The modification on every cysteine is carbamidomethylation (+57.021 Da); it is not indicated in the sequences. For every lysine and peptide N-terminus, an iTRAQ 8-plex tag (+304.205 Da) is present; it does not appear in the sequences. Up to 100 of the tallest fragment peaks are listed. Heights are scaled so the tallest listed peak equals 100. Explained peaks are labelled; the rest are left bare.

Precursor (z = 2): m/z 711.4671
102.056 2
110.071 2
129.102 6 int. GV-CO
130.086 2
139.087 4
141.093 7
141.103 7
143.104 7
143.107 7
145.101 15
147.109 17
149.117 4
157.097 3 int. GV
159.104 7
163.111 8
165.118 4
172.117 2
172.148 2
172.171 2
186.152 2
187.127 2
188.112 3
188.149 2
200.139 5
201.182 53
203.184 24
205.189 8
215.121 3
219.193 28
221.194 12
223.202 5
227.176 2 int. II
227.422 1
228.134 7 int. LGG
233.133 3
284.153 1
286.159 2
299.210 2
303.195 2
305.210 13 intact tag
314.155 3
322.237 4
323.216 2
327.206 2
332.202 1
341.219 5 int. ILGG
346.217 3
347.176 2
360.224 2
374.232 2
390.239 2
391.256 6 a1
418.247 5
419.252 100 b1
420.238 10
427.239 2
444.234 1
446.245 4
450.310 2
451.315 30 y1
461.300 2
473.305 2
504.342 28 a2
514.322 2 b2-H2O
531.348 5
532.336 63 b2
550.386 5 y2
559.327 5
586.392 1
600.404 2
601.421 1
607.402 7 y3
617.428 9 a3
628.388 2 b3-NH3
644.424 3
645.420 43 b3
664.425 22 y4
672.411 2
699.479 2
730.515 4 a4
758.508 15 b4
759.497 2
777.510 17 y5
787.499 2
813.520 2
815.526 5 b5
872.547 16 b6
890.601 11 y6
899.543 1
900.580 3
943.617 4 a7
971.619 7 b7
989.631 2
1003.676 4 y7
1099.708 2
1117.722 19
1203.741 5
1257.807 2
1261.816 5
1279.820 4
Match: NIILGGVK, probability 99%
PTMs: only the fixed ones; Formula: C51[13C]14H116N16[15N]2O16; Mass error: -2.2 ppm; Explained intensity: 54%; Bonds covered: 7 of 7; Source protein: Ubiquitin-like modifier-activating enzyme 1 (UBA1, A0A452FHX6); Protein positions: 198-205; Species: Capra hircus; Residues the ladder does not order: none

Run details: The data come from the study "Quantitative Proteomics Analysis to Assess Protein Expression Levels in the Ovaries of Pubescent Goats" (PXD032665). Source species: Capra hircus. Recorded for this sample: strain: Anhui white goat; material: ovary; itraq mix: prepubertal and pubertal ovaries. Digestion enzyme: trypsin. For these measurements the instrument was Q Exactive HF.